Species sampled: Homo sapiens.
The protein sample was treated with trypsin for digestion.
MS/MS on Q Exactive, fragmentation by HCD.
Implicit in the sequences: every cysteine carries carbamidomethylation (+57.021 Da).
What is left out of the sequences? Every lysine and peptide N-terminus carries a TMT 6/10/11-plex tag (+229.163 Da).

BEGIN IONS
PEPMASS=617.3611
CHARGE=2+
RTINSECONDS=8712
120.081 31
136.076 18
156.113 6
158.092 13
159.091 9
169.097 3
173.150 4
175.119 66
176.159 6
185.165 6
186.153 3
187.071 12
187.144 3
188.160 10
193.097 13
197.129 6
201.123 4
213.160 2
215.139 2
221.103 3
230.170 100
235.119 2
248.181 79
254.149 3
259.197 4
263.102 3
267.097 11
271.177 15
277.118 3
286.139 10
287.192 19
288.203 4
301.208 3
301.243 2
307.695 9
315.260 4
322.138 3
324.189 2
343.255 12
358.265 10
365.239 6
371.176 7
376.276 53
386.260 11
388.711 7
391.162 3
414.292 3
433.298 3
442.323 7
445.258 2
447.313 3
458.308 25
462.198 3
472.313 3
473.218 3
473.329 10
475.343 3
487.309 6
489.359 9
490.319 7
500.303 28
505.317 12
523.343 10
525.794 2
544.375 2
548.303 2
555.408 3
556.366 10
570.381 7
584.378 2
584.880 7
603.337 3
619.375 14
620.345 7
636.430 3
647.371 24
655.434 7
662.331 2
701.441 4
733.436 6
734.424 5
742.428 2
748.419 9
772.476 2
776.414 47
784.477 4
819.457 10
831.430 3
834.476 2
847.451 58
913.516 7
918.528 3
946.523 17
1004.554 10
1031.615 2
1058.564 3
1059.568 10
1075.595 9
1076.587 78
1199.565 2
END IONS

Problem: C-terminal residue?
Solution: Arginine [R].

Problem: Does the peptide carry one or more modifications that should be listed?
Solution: No.

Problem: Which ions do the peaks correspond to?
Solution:
120.081 immonium F
158.092 y1-NH3
175.119 y1
230.170 whole tag
259.197 a1
271.177 y2-NH3
287.192 b1
288.203 y2
358.265 a2
386.260 b2
391.162 internal NFE
458.308 y4
462.198 internal NFEA
500.303 b3
619.375 a4
647.371 b4
734.424 y6
748.419 a5
776.414 b5
819.457 a6
831.430 y7-NH3
847.451 b6
918.528 a7
946.523 b7

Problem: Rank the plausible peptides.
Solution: GVNFEAVLR - 99%